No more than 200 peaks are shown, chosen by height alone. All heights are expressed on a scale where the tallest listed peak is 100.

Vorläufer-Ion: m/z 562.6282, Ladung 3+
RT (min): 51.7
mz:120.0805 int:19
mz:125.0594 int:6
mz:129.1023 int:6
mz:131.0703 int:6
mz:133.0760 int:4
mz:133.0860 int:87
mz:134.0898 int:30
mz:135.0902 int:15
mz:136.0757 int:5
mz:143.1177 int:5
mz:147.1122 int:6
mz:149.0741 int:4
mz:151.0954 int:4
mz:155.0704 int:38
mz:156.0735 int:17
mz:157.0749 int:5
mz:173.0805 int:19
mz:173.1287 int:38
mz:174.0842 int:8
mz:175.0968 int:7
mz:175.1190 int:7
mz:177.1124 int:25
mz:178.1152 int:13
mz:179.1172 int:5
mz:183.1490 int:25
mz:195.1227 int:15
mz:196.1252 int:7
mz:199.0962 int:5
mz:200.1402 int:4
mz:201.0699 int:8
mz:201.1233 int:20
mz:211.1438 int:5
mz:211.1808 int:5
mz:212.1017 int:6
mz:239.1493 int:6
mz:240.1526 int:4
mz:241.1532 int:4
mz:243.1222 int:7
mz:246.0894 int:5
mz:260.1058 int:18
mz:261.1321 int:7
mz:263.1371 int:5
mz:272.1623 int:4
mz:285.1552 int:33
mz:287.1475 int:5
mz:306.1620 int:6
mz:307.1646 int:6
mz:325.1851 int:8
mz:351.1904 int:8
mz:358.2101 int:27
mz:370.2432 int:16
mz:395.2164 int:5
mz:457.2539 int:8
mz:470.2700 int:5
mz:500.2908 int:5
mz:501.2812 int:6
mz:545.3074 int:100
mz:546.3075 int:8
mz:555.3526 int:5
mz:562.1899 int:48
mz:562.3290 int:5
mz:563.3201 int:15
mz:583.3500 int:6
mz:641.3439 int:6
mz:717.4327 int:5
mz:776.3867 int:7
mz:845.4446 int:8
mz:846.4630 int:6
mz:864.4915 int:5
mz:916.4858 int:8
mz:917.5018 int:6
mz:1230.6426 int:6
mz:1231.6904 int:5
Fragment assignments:
147.1122	y1 +K
470.2700	y4 +HSV
583.3500	y5 +L
845.4446	y7 +FD
916.4858	y8 +A
1230.6426	y11 +NSL
246.0894	b2 +MN
129.1023	y1-H2O
120.0805	F immonium
Shortlist:
- MNPINSLAFDLHSVK, 0.90
Modified residues: none | Precursor mass error: +1.2 ppm | Share of listed intensity explained: 8% | Bond coverage: 7 of 14 | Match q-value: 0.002 | From protein: SMY2 homolog 2 (SYH1, Q02875) | Precursor neutral mass: 1684.863 Da

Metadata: Taxonomy: Saccharomyces cerevisiae. IgG affinity purification of protein A-tagged NAT subunits with ribosomes; overnight trypsin digestion; nanoLC C18 50 cm column, 98 min gradient; Q Exactive Plus, positive mode, Top20 data-dependent HCD. The sample: strain: BY4741; material: cells; genotype: ARD1-protein A tagged; treatment: bait Ard1p (NatA); extract: IgG affinity purification of translating ribosomes (sel-TRAP). Enzyme used for proteolysis: trypsin. Fragmentation used: HCD.